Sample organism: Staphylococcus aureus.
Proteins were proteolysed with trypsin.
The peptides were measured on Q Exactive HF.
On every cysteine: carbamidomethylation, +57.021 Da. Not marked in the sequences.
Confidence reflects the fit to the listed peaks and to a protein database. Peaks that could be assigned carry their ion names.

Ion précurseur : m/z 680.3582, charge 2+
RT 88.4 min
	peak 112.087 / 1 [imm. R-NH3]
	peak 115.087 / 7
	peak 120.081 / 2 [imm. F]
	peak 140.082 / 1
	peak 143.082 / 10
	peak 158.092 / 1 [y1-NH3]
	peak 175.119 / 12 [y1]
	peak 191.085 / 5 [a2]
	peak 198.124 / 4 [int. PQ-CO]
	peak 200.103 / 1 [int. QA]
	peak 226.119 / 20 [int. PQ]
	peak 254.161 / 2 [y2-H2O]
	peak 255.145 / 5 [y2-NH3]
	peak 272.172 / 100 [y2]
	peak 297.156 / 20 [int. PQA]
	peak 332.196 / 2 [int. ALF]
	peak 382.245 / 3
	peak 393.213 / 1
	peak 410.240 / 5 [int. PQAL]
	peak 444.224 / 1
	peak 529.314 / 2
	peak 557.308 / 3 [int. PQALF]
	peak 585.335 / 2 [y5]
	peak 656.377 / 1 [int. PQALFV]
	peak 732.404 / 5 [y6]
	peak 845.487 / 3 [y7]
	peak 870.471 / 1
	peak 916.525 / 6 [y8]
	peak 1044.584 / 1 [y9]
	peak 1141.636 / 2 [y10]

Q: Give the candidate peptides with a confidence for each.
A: SMPQALFVVDPR
Match probability: 99%

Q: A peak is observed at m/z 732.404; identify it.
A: m/z 732.404 is due to y6, that is, the last 6 residues (FVVDPR), charge 1+.

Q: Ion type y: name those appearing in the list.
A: y1, y2, y5, y6, y7, y8, y9 and y10.

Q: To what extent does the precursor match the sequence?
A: By calculation the m/z is 680.3581, which means an error of +0.1 ppm.